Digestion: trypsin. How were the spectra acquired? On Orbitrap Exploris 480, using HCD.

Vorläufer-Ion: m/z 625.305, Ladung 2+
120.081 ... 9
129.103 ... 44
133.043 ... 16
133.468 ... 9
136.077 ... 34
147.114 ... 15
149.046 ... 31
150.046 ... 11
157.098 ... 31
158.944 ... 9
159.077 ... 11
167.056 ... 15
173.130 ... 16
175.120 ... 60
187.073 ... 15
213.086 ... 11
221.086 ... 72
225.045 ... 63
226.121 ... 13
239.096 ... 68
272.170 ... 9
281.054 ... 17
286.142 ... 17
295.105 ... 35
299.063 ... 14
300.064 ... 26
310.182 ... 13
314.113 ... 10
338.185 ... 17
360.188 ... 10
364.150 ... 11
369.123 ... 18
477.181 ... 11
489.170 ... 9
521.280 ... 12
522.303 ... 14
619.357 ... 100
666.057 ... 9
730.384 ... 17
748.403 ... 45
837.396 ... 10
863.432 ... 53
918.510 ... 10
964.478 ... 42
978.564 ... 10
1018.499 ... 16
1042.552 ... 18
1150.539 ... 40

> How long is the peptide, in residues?
The peptide is 11 residues long.

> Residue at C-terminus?
Arginine, R.

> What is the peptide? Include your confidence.
#1 VGETDEPAIYR (confidence 99%)

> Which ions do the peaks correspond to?
175.12 y1 +R, 338.19 y2 +Y, 522.30 y4 +AI, 619.36 y5 +P, 310.18 y5²⁺, 748.40 y6 +E, 863.43 y7 +D, 964.48 y8 +T, 1150.54 y10 +GE, 157.10 b2 +VG, 286.14 b3 +E, 730.38 y6-H2O, 129.10 a2, 159.08 int. GE-CO, 187.07 int. GE, 136.08 immonium Y

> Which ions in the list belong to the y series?
y1, y2, y4, y5, y6, y7, y8 and y10.

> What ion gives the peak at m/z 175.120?
You are looking at y1 at m/z 175.120, which corresponds to the last residue (R), charge 1+.

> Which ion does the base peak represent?
Peak m/z 619.357 -> y5: the last 5 residues (PAIYR), charge 1+.